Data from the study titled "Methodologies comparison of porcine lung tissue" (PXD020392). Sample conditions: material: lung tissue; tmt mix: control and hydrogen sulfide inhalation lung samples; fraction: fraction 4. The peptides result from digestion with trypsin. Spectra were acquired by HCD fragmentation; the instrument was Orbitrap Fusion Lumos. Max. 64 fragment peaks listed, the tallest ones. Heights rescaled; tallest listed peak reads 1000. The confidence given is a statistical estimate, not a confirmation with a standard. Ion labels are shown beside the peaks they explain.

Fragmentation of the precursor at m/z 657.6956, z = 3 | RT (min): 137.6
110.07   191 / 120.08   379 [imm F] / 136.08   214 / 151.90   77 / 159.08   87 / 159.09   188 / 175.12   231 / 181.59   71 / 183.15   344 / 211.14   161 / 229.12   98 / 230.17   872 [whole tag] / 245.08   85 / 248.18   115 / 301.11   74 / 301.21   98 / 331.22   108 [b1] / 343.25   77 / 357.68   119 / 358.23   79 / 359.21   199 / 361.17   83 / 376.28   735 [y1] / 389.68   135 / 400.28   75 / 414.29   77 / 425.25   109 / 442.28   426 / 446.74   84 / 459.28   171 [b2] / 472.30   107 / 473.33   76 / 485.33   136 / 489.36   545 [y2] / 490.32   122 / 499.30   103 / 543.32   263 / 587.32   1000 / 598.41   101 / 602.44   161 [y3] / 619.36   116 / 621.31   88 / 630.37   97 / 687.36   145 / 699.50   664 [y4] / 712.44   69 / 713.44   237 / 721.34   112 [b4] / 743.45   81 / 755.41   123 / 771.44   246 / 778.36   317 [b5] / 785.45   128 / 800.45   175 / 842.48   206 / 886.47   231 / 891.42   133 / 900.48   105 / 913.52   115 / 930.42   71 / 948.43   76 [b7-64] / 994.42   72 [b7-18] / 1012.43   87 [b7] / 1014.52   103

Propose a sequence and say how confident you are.
#1 (tmt)-TQM(ox)DGM(ox)SFLPILK(tmt) (prob. 99%)
Likely interfering peptide: (tmt)-ALALDEAVSQSAQITEFHDK(tmt) [z=4] - b2 at 414.29; b3 at 485.33; b4 at 598.41; b5 at 713.44; b6 at 842.48; b7 at 913.52